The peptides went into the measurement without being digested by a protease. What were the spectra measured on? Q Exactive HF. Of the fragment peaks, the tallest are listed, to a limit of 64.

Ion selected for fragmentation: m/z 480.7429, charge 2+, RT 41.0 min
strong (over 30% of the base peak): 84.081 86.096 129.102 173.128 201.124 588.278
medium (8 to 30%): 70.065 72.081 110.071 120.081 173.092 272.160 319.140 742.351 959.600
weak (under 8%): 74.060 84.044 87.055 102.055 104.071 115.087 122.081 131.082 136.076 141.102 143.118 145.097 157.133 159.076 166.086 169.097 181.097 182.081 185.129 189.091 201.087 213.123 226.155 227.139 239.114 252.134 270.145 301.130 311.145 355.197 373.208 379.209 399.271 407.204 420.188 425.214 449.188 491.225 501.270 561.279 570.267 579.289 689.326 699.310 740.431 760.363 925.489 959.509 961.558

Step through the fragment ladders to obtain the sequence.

Precursor (2+) at m/z 480.7429: neutral mass 959.471 Da.

y ladder, read from the C-terminal end, beginning with water plus a proton (19.018):
y1 182.081: +163.063 = Y
y2 319.140: +137.059 = H
y3 420.188: +101.048 = T
y4 491.225: +71.037 = A
y5 588.278: +97.053 = P
y6 689.326: +101.048 = T
y7 760.363: +71.037 = A
Between the last y ion and the whole peptide (MH+): 200.12 = tentatively L/I + S, or T + V, order unknown

Stepping through the b ions from the N-terminus, beginning from a proton (1.007):
b2 201.124: +200.117 = tentatively L/I + S, or T + V, order unknown
b3 272.160: +71.036 = A
b4 373.208: +101.048 = T

Reading, N- to C-terminus: [200.117 Da]ATPATHY (unresolved stretches are given as masses).

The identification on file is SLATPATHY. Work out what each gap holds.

200.117 Da is SL, whose residues add up to 200.116.
Total: 959.471 Da calculated, 959.471 Da from the precursor.

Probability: 99%
Identified fragments: P immonium (70.07) | T immonium (74.06) | L/I immonium (86.10) | H immonium (110.07) | Y immonium (136.08) | int PA-CO (141.10) | int AT-CO (145.10) | int LA-CO (157.13) | int PA (169.10) | int AT (173.09) | a2 (173.13) | y1 (182.08) | int LA (185.13) | b2 (201.12) | int TH (239.11) | int ATP-H2O (252.13) | int ATP (270.15) | b3 (272.16) | y2-H2O (301.13) | y2 (319.14) | b4-H2O (355.20) | b4 (373.21) | int PATH (407.20) | y3 (420.19) | y4 (491.23) | y5-H2O (570.27) | y5 (588.28) | y6 (689.33) | y7-H2O (742.35) | y7 (760.36)